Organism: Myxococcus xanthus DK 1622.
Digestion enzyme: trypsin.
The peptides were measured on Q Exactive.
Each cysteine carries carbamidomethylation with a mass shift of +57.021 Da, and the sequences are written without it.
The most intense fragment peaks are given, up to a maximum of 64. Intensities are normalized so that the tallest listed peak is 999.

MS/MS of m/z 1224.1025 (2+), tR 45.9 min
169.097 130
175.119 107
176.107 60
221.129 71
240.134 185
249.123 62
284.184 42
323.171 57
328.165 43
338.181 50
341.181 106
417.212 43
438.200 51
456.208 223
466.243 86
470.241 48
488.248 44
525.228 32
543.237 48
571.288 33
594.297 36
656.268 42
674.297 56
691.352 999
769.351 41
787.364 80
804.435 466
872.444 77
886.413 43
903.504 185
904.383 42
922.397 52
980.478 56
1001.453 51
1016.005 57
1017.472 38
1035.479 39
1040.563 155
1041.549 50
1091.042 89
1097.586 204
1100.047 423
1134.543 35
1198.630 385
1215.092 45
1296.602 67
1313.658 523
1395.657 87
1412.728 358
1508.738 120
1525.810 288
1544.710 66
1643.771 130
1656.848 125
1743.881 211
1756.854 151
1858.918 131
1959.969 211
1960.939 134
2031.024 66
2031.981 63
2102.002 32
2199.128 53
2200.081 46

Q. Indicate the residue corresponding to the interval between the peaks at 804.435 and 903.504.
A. For a gap of 99.069, the match is valine (V), with residue mass 99.068.

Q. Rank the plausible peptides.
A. FTPAATDSMLVDTGHVLPQGAYR
Conf.: 0.99
Also possible: -

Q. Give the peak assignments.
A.
mz,ion
169.097,internal PA
175.119,y1
221.129,a2
240.134,internal PAA
249.123,b2
328.165,b3-H2O
338.181,y2
341.181,internal TPAA
417.212,b4
456.208,internal PAATD
466.243,y4
470.241,b5-H2O
488.248,b5
543.237,internal PAATDS
571.288,b6-H2O
594.297,y5
691.352,y6
804.435,y7
872.444,y16^2
903.504,y8
904.383,b9-H2O
922.397,b9
980.478,y18^2
1016.005,y19^2
1017.472,b10-H2O
1035.479,b10
1040.563,y9
1091.042,y21-H2O^2
1097.586,y10
1100.047,y21^2
1134.543,b11
1198.630,y11
1215.092,precursor-H2O^2
1313.658,y12
1412.728,y13
1525.810,y14
1544.710,b15
1643.771,b16
1656.848,y15
1743.881,y16
1756.854,b17
1858.918,y17
1959.969,y18